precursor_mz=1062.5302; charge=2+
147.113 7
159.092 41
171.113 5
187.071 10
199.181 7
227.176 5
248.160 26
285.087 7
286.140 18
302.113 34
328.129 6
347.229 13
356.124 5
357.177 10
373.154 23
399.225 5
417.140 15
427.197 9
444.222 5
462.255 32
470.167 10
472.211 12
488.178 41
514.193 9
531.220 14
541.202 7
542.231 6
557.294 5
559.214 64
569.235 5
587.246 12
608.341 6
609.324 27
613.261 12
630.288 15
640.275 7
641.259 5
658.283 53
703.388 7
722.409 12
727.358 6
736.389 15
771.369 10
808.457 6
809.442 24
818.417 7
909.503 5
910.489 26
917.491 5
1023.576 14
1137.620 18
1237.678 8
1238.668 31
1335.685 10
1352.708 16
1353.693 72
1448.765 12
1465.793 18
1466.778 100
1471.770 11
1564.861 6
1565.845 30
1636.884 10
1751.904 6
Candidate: ADWDAVIDTNLTSLFN[Deamidated]VTK, very high, 99%
PTMs: deamidation on N16; Formula: C95H146N22O33; Matched intensity: 78%; Bonds covered: 17 of 18
Peak annotations: 1466.78 y13 | 1353.69 y12 | 559.21 b5 | 658.28 b6 | 488.18 b4 | 159.09 immonium W | 302.11 internal-DW | 462.26 y4 | 1238.67 y11 | 1565.85 y14 | 609.32 y5 | 248.16 y2 | 910.49 y8 | 809.44 y7 | 373.15 b3 | 286.14 internal-DAV | 1137.62 y10 | 417.14 internal-DWD | 630.29 a6 | 531.22 a5 | 1023.58 y9 | 347.23 y3 | 722.41 y6 | 1448.77 y13-18 | 1636.88 y15 | 470.17 b4-18 | 187.07 b2 | 1335.69 y12-18 | 771.37 b7 | 541.20 b5-18 | 147.11 y1 | 640.28 b6-18 | 1751.90 y16 | 399.23 internal-DAVI | 171.11 internal-AV

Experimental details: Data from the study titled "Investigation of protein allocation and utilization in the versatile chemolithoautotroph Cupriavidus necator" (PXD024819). The origin of the sample is Cupriavidus necator H16. Experimental condition: strain: H16 (DSM 428); genome: GCA_000009285.2; material: whole cells; setting: chemostat steady state; medium: minimal medium, ammonium limitation (fructose carbon source); dilution rate: 0.25 per hour. Proteins were digested with trypsin. These are HCD spectra acquired on Q Exactive HF.